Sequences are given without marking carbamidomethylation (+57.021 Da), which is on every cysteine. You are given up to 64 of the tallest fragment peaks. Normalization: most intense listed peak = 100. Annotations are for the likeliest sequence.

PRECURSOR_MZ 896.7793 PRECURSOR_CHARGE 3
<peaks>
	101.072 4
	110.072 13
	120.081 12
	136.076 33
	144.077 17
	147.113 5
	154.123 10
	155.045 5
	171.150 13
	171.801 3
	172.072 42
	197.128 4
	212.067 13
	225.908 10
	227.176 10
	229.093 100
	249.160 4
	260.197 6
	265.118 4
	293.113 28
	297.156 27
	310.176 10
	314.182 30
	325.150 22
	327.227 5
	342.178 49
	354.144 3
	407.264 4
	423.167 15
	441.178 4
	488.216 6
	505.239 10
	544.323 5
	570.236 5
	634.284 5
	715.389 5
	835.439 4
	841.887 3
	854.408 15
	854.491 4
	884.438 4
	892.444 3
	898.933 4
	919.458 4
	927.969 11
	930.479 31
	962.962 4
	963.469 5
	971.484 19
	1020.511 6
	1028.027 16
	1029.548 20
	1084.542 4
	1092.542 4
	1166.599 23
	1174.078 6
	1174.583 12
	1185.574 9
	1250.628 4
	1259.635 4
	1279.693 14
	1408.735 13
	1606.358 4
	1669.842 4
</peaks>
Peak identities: 147.11 y1, 260.20 y2, 407.26 y3, 544.32 y4, 715.39 y6, 930.48 y8, 1029.55 y9, 1166.60 y10, 1279.69 y11, 1408.74 y12, 1669.84 y14, 892.44 y15++, 927.97 y16++, 971.48 y17++, 1028.03 y18++, 1092.54 y19++, 1174.08 y20++, 172.07 b1, 229.09 b2, 342.18 b3, 505.24 b4, 634.28 b5, 919.46 y16-NH3++, 962.96 y17-NH3++, 1250.63 y22-NH3++, 212.07 b2-NH3, 325.15 b3-NH3, 488.22 b4-NH3, 144.08 a1, 314.18 a3, 265.12 YE-CO internal, 293.11 YE internal, 101.07 immonium Q, 110.07 immonium H, 120.08 immonium F, 136.08 immonium Y, 963.47 y17-NH3++ M+1, 1174.58 y20++ M+1
Top candidate: [+43.0058]-QGLYELSANNFELHVSQGNHFIK
Conf.: 0.90
Next best: n/a
Chemical formula: C120H178N34O37; Theoretical neutral mass: 2687.3092 Da; Mass error: +2.5 ppm; Cleavages seen: 19 of 22; Organism: Mus musculus; Residues whose order the peaks leave open: N10-F11, S16-Q17, G18-N19

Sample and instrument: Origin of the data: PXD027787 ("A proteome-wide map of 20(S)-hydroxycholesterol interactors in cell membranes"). Organism(s): Mus musculus. Conditions of this sample: strain: NIH3T3; material: cell lysate; extract: biotinylated 20(S)-hydroxycholesterol probe pulldown. The digest was prepared with trypsin. Fragmentation: HCD.